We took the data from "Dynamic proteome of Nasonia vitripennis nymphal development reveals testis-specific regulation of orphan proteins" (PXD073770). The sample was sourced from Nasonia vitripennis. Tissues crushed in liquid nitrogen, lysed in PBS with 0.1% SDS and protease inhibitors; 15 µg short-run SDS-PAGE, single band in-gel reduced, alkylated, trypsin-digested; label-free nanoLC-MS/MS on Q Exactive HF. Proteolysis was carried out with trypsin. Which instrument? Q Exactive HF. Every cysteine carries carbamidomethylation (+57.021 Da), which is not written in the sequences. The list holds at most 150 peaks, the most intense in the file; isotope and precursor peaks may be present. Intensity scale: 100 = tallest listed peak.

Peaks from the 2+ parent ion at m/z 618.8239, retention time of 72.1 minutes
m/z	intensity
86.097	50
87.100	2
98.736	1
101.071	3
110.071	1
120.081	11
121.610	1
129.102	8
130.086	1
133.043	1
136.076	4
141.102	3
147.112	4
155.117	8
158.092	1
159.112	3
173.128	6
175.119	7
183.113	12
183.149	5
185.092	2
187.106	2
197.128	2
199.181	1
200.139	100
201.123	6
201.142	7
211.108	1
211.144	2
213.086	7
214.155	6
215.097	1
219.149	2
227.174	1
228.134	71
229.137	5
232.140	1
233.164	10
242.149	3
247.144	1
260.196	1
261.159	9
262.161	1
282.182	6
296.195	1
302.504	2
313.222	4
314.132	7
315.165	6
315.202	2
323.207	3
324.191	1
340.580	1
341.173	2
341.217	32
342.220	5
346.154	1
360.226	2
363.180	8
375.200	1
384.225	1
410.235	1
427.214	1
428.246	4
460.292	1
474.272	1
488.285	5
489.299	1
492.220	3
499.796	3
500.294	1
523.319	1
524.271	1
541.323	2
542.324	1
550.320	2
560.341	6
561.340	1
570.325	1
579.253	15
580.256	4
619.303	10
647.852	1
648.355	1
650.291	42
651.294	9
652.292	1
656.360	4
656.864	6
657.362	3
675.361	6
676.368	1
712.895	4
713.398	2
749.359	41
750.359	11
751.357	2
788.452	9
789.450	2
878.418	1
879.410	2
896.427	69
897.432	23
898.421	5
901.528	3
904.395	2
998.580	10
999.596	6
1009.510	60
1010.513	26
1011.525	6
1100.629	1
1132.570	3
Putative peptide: NILFVASEMGR (99%)
Mods: none; Error: +0.0 ppm; Share of listed intensity explained: 74%
Interpreted peaks:
mz,ion
86.097,imm L/I
87.100,imm L/I 13C
120.081,imm F
158.092,y1-NH3
175.119,y1
199.181,internal-IL-CO
200.139,a2
201.142,a2 13C
211.108,b2-NH3
219.149,internal-FV-CO
227.174,internal-IL
228.134,b2
229.137,b2 13C
232.140,y2
233.164,internal-LF-CO
247.144,internal-FV
261.159,internal-LF
262.161,internal-LF 13C
313.222,a3
323.207,b3-H2O
324.191,b3-NH3
341.217,b3
342.220,b3 13C
346.154,y3-NH3
360.226,internal-LFV
363.180,y3
460.292,a4
488.285,b4
492.220,y4
570.325,b5-NH3
579.253,y5
580.256,y5 13C
650.291,y6
651.294,y6 13C
652.292,y6 13C2
749.359,y7
750.359,y7 13C
751.357,y7 13C2
878.418,y8-H2O
896.427,y8
897.432,y8 13C
1009.510,y9
1010.513,y9 13C
1011.525,y9 13C2